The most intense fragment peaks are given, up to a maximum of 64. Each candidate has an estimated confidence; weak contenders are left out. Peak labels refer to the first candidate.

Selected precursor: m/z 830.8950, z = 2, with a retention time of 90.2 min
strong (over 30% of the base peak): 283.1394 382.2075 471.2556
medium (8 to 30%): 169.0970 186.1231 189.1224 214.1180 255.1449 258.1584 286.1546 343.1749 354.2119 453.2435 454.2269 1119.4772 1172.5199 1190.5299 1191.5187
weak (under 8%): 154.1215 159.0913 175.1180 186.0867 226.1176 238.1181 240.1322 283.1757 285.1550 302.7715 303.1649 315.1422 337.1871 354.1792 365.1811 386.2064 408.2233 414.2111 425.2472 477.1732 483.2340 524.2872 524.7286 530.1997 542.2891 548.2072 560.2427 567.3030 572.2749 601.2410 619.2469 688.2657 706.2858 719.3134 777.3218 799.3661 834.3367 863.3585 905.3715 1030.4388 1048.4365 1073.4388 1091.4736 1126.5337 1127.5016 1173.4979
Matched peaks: 189.1224 [y2]; 303.1649 [y3]; 471.2556 [y5]; 542.2891 [y6]; 286.1546 [b2]; 343.1749 [b3]; 414.2111 [b4]; 572.2749 [b6]; 863.3585 [b9]; 1048.4365 [b12]; 1119.4772 [b13]; 1190.5299 [b14]; 285.1550 [y3-H2O]; 454.2269 [y5-NH3]; 483.2340 [b5-H2O]; 799.3661 [b9-CH4SO]; 1030.4388 [b12-H2O]; 1172.5199 [b14-H2O]; 258.1584 [a2]; 186.0867 [int. GGA]; 214.1180 [int. AAA]; 240.1322 [int. AAP]; 283.1394 [int. PAN]; 315.1422 [int. WGA]; 382.2075 [int. PANV]; 159.0913 [imm W]
Peptide: VWGASASGM(ox)GGAAAPANVA - 0.99
Formula: C70H109N21O24S
Share of listed intensity explained: 59%
Bond coverage: 10 of 18
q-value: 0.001
Species: Chlamydomonas reinhardtii
Measured neutral mass: 1659.775 Da
Residues the ladder does not order: V1-W2, S5-A6, S7-M9, G10-A12, P15-A16, V18-A19

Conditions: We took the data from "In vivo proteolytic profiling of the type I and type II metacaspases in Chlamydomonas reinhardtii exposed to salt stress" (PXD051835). In terms of species, the sample is from Chlamydomonas reinhardtii. Sample conditions: material: cells; extract: N-terminal peptides enriched by strong cation exchange; mix: wild type (light label) and metacaspase mutant (heavy label). Proteins were cut into peptides with trypsin. Instrument: Q Exactive HF, HCD.